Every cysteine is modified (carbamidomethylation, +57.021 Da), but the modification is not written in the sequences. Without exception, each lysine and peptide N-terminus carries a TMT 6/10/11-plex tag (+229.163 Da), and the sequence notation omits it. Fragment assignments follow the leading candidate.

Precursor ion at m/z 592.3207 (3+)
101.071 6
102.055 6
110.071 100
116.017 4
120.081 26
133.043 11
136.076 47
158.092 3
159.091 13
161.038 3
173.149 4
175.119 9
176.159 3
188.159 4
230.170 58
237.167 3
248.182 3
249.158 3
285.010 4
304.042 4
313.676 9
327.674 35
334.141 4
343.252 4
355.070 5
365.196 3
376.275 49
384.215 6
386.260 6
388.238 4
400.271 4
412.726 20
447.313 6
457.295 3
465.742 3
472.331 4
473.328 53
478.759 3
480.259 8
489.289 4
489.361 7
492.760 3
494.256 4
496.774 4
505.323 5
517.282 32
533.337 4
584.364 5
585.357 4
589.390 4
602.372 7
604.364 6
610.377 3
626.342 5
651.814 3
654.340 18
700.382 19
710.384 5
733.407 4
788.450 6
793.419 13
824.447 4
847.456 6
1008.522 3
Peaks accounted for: 376.275 [y(1) +K]; 473.328 [y(2) +P]; 237.167 [y(2)^2]; 602.372 [y(3) +E]; 788.450 [y(4) +W]; 388.238 [b(2) +AS]; 517.282 [b(3) +E]; 654.340 [b(4) +H]; 327.674 [b(4)^2]; 384.215 [b(5)^2 +L]; 824.447 [b(6) +G]; 412.726 [b(6)^2]; 494.256 [b(7)^2 +Y]; 651.814 [b(9)^2 +WE]; 584.364 [y(3)-H2O]; 489.289 [a(3)]; 626.342 [a(4)]; 102.055 [immonium E]; 110.071 [immonium H]; 136.076 [immonium Y]; 159.091 [immonium W]; 230.170 [intact tag]
Matches:
1. ASEHLGYWEPK 99%
Modified residues: only the fixed ones
Elemental formula: C77[13C]8H125N17[15N]2O22
Precursor mass error: -3.0 ppm
Share of listed intensity explained: 67%
Bonds covered: 9 of 10
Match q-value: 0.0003
Measured neutral mass: 1773.940 Da
Order not fixed by the main ion series: A1-S2

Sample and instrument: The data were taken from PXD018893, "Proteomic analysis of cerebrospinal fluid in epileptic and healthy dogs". The sample derives from Canis lupus familiaris. Sample conditions: material: cerebrospinal fluid. Protease used: trypsin. The measurements were made on Q Exactive Plus.